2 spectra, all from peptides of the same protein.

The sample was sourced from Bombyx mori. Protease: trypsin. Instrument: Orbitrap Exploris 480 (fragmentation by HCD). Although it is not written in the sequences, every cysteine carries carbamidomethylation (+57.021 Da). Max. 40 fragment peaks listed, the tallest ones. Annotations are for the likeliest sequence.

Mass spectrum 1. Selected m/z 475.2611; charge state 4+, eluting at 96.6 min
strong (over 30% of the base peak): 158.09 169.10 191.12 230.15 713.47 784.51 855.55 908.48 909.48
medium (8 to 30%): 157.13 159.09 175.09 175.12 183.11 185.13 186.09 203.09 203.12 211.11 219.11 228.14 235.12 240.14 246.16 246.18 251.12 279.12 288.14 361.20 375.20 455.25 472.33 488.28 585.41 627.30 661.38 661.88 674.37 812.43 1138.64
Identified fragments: 175.12 [y(1)+ +R]; 246.16 [y(2)+ +A]; 375.20 [y(3)+ +E]; 488.28 [y(4)+ +I]; 674.37 [y(5)+ +W]; 908.48 [y(7)+ +PH]; 661.38 [y(11)++]; 228.14 [b(2)+ +LN]; 158.09 [y(1)-NH3+]; 211.11 [b(2)-NH3+]; 159.09 [immonium W]
Proposed peptide: LNAFMALTKPHWIEAR
Conf.: very high, 99%

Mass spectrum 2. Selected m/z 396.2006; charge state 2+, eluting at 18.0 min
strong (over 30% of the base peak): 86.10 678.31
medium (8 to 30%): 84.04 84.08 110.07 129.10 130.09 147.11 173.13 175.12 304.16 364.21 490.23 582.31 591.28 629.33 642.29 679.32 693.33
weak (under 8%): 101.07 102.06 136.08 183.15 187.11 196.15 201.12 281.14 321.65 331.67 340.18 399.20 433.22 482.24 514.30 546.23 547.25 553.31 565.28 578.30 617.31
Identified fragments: 175.12 [y(1)+ +R]; 304.16 [y(2)+ +E]; 490.23 [y(4)+ +GE]; 591.28 [y(5)+ +T]; 678.31 [y(6)+ +S]; 201.12 [b(2)+ +LS]; 173.13 [a(2)+]; 84.04 [immonium E-H2O]; 86.10 [immonium L/I]; 102.06 [immonium E]
Proposed peptide: LSTGEER
Conf.: high, 95%

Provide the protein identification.
Fumarylacetoacetase (693082, Q2F699).

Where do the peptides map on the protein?
LNAFMALTKPHWIEAR (68-83), LSTGEER (377-383).

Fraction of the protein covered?
Residue count: 23 covered of 423 total (5%).